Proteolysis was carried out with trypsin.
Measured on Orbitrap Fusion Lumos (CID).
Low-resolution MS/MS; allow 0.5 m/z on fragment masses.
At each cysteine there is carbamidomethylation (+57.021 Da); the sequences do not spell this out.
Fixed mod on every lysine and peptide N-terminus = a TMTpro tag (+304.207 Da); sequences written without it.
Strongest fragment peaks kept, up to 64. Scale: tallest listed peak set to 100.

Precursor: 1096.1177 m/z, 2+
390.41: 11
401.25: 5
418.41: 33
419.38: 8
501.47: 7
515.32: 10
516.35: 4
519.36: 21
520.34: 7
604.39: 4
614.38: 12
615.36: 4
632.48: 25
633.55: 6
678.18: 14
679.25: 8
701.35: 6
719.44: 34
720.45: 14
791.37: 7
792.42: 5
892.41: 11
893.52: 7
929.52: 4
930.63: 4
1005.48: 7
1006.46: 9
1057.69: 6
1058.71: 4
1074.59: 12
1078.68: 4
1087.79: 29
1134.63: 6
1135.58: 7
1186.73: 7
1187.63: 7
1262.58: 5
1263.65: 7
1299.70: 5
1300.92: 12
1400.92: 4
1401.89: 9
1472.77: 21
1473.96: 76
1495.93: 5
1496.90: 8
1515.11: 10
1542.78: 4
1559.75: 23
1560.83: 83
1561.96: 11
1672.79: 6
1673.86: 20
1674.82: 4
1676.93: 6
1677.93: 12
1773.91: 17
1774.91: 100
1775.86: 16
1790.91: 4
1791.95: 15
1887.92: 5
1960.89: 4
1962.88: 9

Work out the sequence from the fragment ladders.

Precursor m/z = 1096.1177, charge = 2+, neutral mass = 2190.221 Da.

Here is the y series, read from the C-terminus and starting from water plus a proton (19.018):
y? 401.25: +382.23 = an unassigned stretch
y? 515.32: +114.07 = N
y? 678.18: +162.86 = Y
y? 791.37: +113.19 = L/I
y? 892.41: +101.04 = T
y? 1005.48: +113.07 = L/I
y? 1134.63: +129.15 = E
y? 1262.58: +127.95 = Q
y? 1472.77: +210.19 = a gap, perhaps L/I + P
y? 1559.75: +86.98 = S
y? 1672.79: +113.04 = L/I
y? 1773.91: +101.12 = T
From: last y ion; to: whole peptide (MH+); difference: 417.32 = L/I with the terminal +304.21

From a start of one proton (1.007), the b ions read from the N-terminal end:
b1 418.41: +417.40 = L/I with the terminal +304.21
b2 519.36: +100.95 = T
b3 632.48: +113.12 = L/I
b4 719.44: +86.96 = S
b6 929.52: +210.08 = a gap, perhaps L/I + P
b7 1057.69: +128.17 = Q
b8 1186.73: +129.04 = E
b9 1299.70: +112.97 = L/I
b10 1400.92: +101.22 = T
b12 1676.93: +276.01 = a gap, perhaps E + F, or E + M(+15.99), or L/I + Y
b13 1790.91: +113.98 = N
b14 1887.92: +97.01 = P
How far from the last b ion to MH+ minus water? 285.30 = a gap, perhaps E + R, or V + W

These steps get as far as LTLS(210.08 Da)QELTLYNP(285.30 Da), leaving the gaps open. Leu and Ile weigh the same, so both are written L.

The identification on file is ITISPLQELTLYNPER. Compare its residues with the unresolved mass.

210.08: PL, 210.137 by calculation
285.30: ER, 285.144 by calculation
Calculated mass 2190.222 Da; observed 2190.221 Da.

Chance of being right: 0.99
Matched peaks: 390.41 a(1), 401.25 y(3), 418.41 b(1), 419.38 b(1) 13C, 515.32 y(4), 516.35 y(4) 13C, 519.36 b(2), 520.34 b(2) 13C, 604.39 a(3), 614.38 b(3)-H2O, 632.48 b(3), 633.55 b(3) 13C, 678.18 y(5), 679.25 y(5) 13C, 701.35 b(4)-H2O, 719.44 b(4), 720.45 b(4) 13C, 791.37 y(6), 792.42 y(6) 13C, 892.41 y(7), 893.52 y(7) 13C, 929.52 b(6), 1005.48 y(8), 1057.69 b(7), 1058.71 b(7) 13C, 1134.63 y(9), 1186.73 b(8), 1187.63 b(8) 13C, 1262.58 y(10), 1299.70 b(9), 1400.92 b(10), 1472.77 y(12), 1495.93 b(11)-H2O, 1496.90 b(11)-NH3, 1542.78 y(13)-NH3, 1559.75 y(13), 1672.79 y(14), 1676.93 b(12), 1773.91 y(15), 1790.91 b(13), 1887.92 b(14)